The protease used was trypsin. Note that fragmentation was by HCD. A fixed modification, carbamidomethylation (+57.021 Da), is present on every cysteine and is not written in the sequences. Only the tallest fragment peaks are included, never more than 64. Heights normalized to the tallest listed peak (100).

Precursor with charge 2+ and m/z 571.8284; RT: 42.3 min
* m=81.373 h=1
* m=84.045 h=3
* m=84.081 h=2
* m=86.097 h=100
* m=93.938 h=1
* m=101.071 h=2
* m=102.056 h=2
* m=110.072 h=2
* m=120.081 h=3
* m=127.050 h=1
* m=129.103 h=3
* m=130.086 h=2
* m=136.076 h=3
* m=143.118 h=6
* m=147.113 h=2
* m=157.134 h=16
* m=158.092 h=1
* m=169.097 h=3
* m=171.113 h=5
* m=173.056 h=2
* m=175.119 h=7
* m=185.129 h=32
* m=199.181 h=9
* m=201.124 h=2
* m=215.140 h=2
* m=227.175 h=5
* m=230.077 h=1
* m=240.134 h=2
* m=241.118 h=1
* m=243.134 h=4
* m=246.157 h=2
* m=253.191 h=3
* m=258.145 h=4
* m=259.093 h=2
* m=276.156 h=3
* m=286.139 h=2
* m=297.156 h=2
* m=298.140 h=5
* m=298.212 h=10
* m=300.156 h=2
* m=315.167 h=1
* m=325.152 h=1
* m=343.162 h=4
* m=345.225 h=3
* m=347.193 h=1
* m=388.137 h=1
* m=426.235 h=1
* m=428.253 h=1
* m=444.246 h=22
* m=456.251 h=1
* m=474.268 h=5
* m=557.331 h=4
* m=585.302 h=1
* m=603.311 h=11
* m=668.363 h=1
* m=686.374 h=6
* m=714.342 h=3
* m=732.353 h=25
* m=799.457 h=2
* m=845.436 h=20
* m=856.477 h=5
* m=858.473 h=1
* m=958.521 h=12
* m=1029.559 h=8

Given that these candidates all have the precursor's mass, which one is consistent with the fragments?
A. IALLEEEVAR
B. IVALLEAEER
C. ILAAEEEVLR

Candidate A: IALLEEEVAR. The b and y ion matches total 11 for A, 2 for B and 5 for C.

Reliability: 0.99
Ion assignments:
m/z 84.045: Imm-E-H2O
m/z 86.097: Imm-L/I
m/z 102.056: Imm-E
m/z 143.118: internal-VA-CO
m/z 157.134: a2
m/z 158.092: y1-NH3
m/z 171.113: internal-VA
m/z 175.119: y1
m/z 185.129: b2
m/z 199.181: internal-LL-CO
m/z 215.140: internal-LE-CO
m/z 227.175: internal-LL
m/z 243.134: internal-LE
m/z 246.157: y2
m/z 259.093: internal-EE
m/z 298.212: b3
m/z 300.156: internal-EVA
m/z 345.225: y3
m/z 388.137: internal-EEE
m/z 474.268: y4
m/z 585.302: y5-H2O
m/z 603.311: y5
m/z 714.342: y6-H2O
m/z 732.353: y6
m/z 845.436: y7
m/z 958.521: y8
m/z 1029.559: y9